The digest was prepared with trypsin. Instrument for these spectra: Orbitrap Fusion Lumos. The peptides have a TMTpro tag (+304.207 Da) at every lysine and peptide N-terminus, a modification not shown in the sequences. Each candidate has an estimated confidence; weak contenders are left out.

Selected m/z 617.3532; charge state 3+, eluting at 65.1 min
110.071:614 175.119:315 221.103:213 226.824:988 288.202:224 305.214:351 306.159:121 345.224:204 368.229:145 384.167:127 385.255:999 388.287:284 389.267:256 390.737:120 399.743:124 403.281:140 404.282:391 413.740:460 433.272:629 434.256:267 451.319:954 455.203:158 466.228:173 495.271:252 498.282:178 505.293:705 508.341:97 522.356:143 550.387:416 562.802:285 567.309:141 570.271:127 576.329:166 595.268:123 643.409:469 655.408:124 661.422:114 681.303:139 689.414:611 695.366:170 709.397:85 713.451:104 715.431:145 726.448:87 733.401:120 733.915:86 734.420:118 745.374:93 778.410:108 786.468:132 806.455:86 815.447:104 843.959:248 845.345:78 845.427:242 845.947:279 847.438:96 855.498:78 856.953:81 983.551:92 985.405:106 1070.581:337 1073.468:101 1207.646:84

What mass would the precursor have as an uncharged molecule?
1849.038 Da [(m/z − 1.00728) × 3].

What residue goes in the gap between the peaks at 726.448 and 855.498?
Here the gap is 129.050, a match for glutamate (E) with its residue mass of 129.043.

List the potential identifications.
{"QPLHSQELLDPLR": "99%"}

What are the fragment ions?
175.119 y1 +R
288.202 y2 +L
385.255 y3 +P
726.448 y6 +LLD
855.498 y7 +E
983.551 y8 +Q
1070.581 y9 +S
1207.646 y10 +H
709.397 y12++ +PL
433.272 b1 +Q
643.409 b3 +PL
390.737 b4++ +H
434.256 b5++ +S
498.282 b6++ +Q
562.802 b7++ +E
733.401 b10++ +LLD
368.229 y3-NH3
110.071 immonium H
305.214 whole tag
Another precursor seems to contribute: VDGLHYFSDNKDVDGDQTYMR, 5+, precursor 617.51. Ions: y2 306.159, y4 570.271, b3 576.329, b4 689.414, y8 985.405